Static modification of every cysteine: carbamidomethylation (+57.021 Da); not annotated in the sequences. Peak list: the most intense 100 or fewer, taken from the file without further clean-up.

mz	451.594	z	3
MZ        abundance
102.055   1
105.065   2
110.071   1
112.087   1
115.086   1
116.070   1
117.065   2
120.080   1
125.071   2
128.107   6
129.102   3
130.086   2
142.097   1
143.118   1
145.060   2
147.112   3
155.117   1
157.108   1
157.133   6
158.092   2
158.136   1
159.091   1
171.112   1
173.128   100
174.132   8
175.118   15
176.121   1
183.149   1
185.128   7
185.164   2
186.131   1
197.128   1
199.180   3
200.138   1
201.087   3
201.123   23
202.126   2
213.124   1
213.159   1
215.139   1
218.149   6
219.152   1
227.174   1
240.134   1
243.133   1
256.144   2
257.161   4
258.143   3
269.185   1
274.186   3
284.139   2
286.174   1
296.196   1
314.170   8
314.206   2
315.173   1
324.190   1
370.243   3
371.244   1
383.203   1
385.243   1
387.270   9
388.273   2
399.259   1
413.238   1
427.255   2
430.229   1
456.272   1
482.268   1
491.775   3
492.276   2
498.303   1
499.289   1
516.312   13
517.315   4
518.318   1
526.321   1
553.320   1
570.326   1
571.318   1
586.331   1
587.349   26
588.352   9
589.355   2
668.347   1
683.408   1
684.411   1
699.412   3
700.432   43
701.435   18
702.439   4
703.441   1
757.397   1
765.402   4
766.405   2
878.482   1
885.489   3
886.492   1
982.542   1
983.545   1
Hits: {"SGLLPWLRPDAK": "confident, 99%"}
PTMs: none | Molecular formula: C63H101N17O16 | Share of listed intensity explained: 16% | Bond coverage: 9 of 11 | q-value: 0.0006 | Order taken from the database: S1-G2, P9-D10
Ion assignments: imm R-NH3 at 112.09, a2 at 117.07, y1-H2O at 129.10, y1-NH3 at 130.09, b2 at 145.06, y1 at 147.11, imm W at 159.09, y2-H2O at 200.14, y2-NH3 at 201.12, y2-NH3 isotope at 202.13, y2 at 218.15, y2 isotope at 219.15, b3-H2O at 240.13, b3 at 258.14, y4 at 430.23, y8 2+ at 491.78, y8 2+ isotope at 492.28, y5 at 586.33, y6 at 699.41, y7 at 885.49, y7 isotope at 886.49, y8 at 982.54, y8 isotope at 983.55
Probable second peptide in the scan: SILAELVR, charge 2, m/z 450.78; its peaks: y1 at 175.12, y2 at 274.19, b3 at 314.21, b4 at 385.24, y3 at 387.27, y4 at 516.31, y5 at 587.35, y6 at 700.43

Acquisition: Proteolysis was carried out with trypsin. The measurements used Q Exactive as the mass spectrometer and HCD for fragmentation.